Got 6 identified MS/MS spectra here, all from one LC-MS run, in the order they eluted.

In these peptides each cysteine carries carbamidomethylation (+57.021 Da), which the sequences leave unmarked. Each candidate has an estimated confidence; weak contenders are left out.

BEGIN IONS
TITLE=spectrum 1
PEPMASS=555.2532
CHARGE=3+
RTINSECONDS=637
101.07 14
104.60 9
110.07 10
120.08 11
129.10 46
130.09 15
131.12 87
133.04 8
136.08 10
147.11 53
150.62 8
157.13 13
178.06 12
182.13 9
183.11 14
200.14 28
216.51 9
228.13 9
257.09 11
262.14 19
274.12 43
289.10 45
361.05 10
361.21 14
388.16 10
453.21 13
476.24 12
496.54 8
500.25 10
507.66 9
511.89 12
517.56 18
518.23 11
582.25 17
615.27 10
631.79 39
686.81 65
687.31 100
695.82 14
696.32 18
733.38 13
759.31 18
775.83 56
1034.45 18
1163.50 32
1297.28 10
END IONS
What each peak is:
| m/z | ion |
|---|---|
| 687.31 | y12-17^2+ |
| 686.81 | y12-18^2+ |
| 775.83 | y13^2+ |
| 147.11 | y1 |
| 129.10 | y1-18 |
| 289.10 | int CQ |
| 274.12 | b2 |
| 631.79 | y11^2+ |
| 1163.50 | y10 |
| 200.14 | int QV-28 |
| 262.14 | y2 |
| 696.32 | y12^2+ iso1 |
| 582.25 | y10^2+ |
| 130.09 | y1-17 |
| 101.07 | imm. Q |
| 361.21 | y3 |
| 695.82 | y12^2+ |
| 733.38 | y6 |
| 453.21 | y8^2+ |
| 476.24 | y4 |
| 388.16 | int CQV |
| 228.13 | int QV |
| 133.04 | imm. C(cam) |
Top hit: LCQVEEGDKEDVDK
How sure: firm
PTMs: only the fixed ones
Mass error: -1.7 ppm

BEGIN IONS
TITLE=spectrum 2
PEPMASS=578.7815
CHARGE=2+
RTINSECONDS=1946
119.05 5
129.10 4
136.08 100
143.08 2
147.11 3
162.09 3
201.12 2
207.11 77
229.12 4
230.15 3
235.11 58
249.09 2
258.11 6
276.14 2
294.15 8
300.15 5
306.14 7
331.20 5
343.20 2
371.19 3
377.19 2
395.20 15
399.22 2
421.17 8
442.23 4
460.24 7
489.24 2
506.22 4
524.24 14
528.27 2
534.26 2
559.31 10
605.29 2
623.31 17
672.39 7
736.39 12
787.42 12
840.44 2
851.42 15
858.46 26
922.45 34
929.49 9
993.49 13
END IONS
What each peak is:
| m/z | ion |
|---|---|
| 136.08 | imm. Y |
| 207.11 | a2 |
| 235.11 | b2 |
| 922.45 | y8 |
| 858.46 | y8-64 |
| 623.31 | y5 |
| 851.42 | y7 |
| 395.20 | y3 |
| 524.24 | y4 |
| 993.49 | y9 |
| 787.42 | y7-64 |
| 736.39 | y6 |
| 559.31 | y5-64 |
| 929.49 | y9-64 |
| 421.17 | b4 |
| 294.15 | y2 |
| 306.14 | b3 |
| 672.39 | y6-64 |
| 460.24 | y4-64 |
| 258.11 | int AAD |
| 331.20 | y3-64 |
| 300.15 | int ADL |
| 506.22 | y4-18 |
| 129.10 | y1-18 |
| 229.12 | int DL |
| 147.11 | y1 |
| 230.15 | y2-64 |
| 371.19 | int AADL |
| 143.08 | int AA |
| 249.09 | int TM(ox) |
| 201.12 | int DL-28 |
| 399.22 | int ADLV |
| 605.29 | y5-18 |
| 276.14 | y2-18 |
| 534.26 | b5 |
| 377.19 | y3-18 |
Top hit: YAADLVETM(ox)K
How sure: firm
PTMs: oxidation on M9
Mass error: +0.2 ppm

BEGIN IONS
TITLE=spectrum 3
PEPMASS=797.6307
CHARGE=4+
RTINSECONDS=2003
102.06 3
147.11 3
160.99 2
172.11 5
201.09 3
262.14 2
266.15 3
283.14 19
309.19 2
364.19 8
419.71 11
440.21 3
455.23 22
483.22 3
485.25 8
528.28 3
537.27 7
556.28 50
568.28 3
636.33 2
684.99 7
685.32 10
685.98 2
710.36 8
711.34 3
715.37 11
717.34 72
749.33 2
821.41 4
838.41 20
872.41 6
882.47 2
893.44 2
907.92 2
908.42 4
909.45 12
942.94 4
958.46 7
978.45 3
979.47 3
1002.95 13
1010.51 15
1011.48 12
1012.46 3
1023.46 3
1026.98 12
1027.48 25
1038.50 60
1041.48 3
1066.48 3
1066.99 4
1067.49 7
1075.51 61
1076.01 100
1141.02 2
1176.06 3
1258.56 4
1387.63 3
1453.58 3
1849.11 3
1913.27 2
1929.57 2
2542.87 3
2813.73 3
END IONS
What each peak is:
| m/z | ion |
|---|---|
| 1076.01 | y21^2+ iso1 |
| 717.34 | y21^3+ |
| 1075.51 | y21^2+ |
| 1038.50 | b10 |
| 556.28 | b5 |
| 1027.48 | y20^2+ iso1 |
| 455.23 | b9^2+ |
| 838.41 | b8 |
| 283.14 | int PGQ |
| 1026.98 | y20^2+ |
| 909.45 | b9 |
| 715.37 | y6 |
| 419.71 | b8^2+ |
| 485.25 | b4 |
| 710.36 | b7 |
| 1067.49 | y21-17^2+ iso1 |
| 537.27 | int PPAAAE |
| 684.99 | y20^3+ |
| 958.46 | y8 |
| 1066.99 | y21-17^2+ |
| 1258.56 | y11 |
| 942.94 | y18^2+ |
| 266.15 | int PPA |
| 978.45 | y19^2+ |
| 201.09 | int EA |
| 102.06 | imm. E |
| 568.28 | b11^2+ |
| 483.22 | int PGQAE |
| 147.11 | y1 |
| 440.21 | int PAAAE |
| 749.33 | y14-17^2+ |
| 262.14 | y2 |
Top hit: RAQEAPGQAEPPAAAEVQGAGNENEPREADK
How sure: good
PTMs: none
Mass error: +0.3 ppm

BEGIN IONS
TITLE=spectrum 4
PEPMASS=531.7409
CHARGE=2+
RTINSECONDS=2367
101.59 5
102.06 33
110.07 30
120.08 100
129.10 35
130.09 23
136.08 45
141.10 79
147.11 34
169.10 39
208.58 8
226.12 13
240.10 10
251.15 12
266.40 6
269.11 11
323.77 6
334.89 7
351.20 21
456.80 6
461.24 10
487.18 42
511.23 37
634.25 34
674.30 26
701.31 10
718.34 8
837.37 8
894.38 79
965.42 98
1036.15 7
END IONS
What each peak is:
| m/z | ion |
|---|---|
| 120.08 | imm. F |
| 965.42 | y8 |
| 141.10 | a2 |
| 894.38 | y7 |
| 136.08 | imm. Y |
| 169.10 | b2 |
| 511.23 | y4 |
| 129.10 | y1-18 |
| 147.11 | y1 |
| 674.30 | y5 |
| 130.09 | y1-17 |
| 351.20 | y3 |
| 226.12 | b3 |
| 837.37 | y6 |
Top hit: PAGYYCGFK
How sure: firm
PTMs: only the fixed ones
Mass error: +3.0 ppm
Likely also present: HMM(ox)AFIEQEANEK, charge 3, m/z 531.91; its peaks: b2 269.11, y4 461.24, b4 487.18, b5 634.25, y6 718.34

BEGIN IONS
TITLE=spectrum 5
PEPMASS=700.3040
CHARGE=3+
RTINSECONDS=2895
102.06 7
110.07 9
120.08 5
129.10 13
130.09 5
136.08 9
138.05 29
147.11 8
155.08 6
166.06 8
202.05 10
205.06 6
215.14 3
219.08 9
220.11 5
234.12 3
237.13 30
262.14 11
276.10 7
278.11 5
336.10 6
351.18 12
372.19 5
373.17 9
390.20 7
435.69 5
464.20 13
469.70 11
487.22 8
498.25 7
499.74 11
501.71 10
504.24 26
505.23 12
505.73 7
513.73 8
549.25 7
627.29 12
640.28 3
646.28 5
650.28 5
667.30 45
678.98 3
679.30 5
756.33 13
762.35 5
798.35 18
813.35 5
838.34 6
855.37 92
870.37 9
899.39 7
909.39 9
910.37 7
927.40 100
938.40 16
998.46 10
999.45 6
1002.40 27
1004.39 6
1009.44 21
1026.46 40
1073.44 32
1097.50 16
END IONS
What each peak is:
| m/z | ion |
|---|---|
| 927.40 | b9 |
| 855.37 | y7 |
| 667.30 | y5 |
| 1026.46 | b10 |
| 1073.44 | y9 |
| 237.13 | b2 |
| 1002.40 | y8 |
| 504.24 | y4 |
| 1009.44 | b10-17 |
| 798.35 | y6 |
| 1097.50 | b11 |
| 938.40 | y8-64 |
| 464.20 | b9^2+ |
| 129.10 | y1-18 |
| 756.33 | b6 |
| 627.29 | b5 |
| 351.18 | b3 |
| 262.14 | y2 |
| 469.70 | y8-64^2+ |
| 998.46 | a10 |
| 501.71 | y8^2+ |
| 110.07 | imm. H |
| 870.37 | b8 |
| 219.08 | int AM(ox) |
| 136.08 | imm. Y |
| 373.17 | y3-17 |
| 909.39 | b9-18 |
| 147.11 | y1 |
| 487.22 | y4-17 |
| 513.73 | b10^2+ |
| 498.25 | b4 |
| 276.10 | int AM(ox)G |
| 899.39 | a9 |
| 549.25 | b11^2+ |
| 910.37 | b9-17 |
| 390.20 | y3 |
| 102.06 | imm. E |
| 336.10 | int M(ox)GM |
| 838.34 | y7-17 |
| 205.06 | int M(ox)G |
| 650.28 | y5-17 |
| 130.09 | y1-17 |
| 813.35 | b7 |
| 120.08 | imm. F |
| 372.19 | y3-18 |
| 435.69 | b8^2+ |
| 278.11 | int YN |
Top hit: VHNFEEGGGVAM(ox)GMYNQDK
How sure: firm
PTMs: oxidation on M12
Mass error: +0.8 ppm

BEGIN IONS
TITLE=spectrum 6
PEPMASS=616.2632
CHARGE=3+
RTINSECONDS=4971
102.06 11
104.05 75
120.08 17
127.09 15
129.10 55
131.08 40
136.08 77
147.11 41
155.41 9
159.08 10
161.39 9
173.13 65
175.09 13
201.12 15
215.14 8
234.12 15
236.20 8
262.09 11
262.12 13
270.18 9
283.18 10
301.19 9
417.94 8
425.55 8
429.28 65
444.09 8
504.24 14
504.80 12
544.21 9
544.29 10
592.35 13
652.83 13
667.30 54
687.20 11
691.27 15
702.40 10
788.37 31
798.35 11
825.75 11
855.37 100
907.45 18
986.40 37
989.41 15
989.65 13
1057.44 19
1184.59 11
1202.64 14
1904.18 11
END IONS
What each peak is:
| m/z | ion |
|---|---|
| 855.37 | y7 |
| 136.08 | imm. Y |
| 104.05 | imm. M |
| 129.10 | y1-18 |
| 667.30 | y5 |
| 147.11 | y1 |
| 986.40 | y8 |
| 1057.44 | y9 |
| 120.08 | imm. F |
| 691.27 | b7 |
| 234.12 | a2 |
| 504.24 | y4 |
| 262.12 | b2 |
| 102.06 | imm. E |
| 798.35 | y6 |
Top hit: NFEEGGGVAMGMYNQDK
How sure: firm
PTMs: none
Mass error: +0.9 ppm

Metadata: Material from Homo sapiens was analysed. Fragmentation was done with HCD.